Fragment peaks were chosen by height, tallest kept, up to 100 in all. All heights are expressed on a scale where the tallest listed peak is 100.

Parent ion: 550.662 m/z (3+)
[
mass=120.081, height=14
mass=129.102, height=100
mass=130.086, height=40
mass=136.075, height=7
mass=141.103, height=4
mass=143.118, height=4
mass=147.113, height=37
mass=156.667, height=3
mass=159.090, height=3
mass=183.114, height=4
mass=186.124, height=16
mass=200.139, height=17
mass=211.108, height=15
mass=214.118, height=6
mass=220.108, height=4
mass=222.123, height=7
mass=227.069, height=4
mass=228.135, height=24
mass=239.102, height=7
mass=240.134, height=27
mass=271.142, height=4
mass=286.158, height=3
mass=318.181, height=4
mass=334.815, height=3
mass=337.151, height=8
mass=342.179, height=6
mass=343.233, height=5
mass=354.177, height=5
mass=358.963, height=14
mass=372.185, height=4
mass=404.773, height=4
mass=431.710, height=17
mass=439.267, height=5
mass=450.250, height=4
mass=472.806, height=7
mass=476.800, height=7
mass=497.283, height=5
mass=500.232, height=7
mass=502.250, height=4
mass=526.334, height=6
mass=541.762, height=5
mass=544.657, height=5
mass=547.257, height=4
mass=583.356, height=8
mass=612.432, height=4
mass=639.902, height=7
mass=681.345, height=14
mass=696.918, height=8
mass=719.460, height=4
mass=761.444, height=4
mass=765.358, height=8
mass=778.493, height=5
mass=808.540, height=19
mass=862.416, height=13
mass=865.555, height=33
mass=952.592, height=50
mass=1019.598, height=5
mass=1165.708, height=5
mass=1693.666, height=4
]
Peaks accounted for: 129.102 = y1-H2O, 130.086 = y1-NH3, 147.113 = y1, 186.124 = NV-CO internal, 200.139 = NL-CO internal, 214.118 = NV internal, 228.135 = NL internal, 240.134 = b2-H2O, 342.179 = NLN internal, 343.233 = y3, 354.177 = b3-H2O, 372.185 = b3, 404.773 = y7²⁺, 476.800 = y9²⁺, 526.334 = y10²⁺, 544.657 = precursor-H2O³⁺, 583.356 = y11²⁺, 639.902 = y12²⁺, 696.918 = y13²⁺, 808.540 = y7, 865.555 = y8, 952.592 = y9, 1165.708 = y11
Putative peptide: EKNLNVSGPVRLPVK
Confidence in the match: very strong
Also possible: nothing close
Mods: none
Chemical formula: C73H128N22O21
Matched intensity: 66%
Cleavages seen: 9 of 14
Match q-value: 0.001
From protein: Small ribosomal subunit protein uS10 (PF3D7_1003500, Q8IK02)
Location: 44-58
Taxon: Plasmodium falciparum
Neutral mass: 1648.964 Da
Order taken from the database: E1-K2, P9-L12, P13-V14

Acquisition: Sample organism: Plasmodium falciparum 3D7. Conditions of this sample: material: infected red blood cells, mid-trophozoite stage; genotype: PTP7-GFP endogenous tag; treatment: GFP-Trap pull-down of PTP7-GFP; time: mid-trophozoite stage; medium: RPMI 1640 with human serum and AlbuMAX II, human red blood cells; extract: co-immunoprecipitation eluate (GFP-Trap). Peptides were produced with trypsin as the protease. Note that the instrument was Q Exactive HF.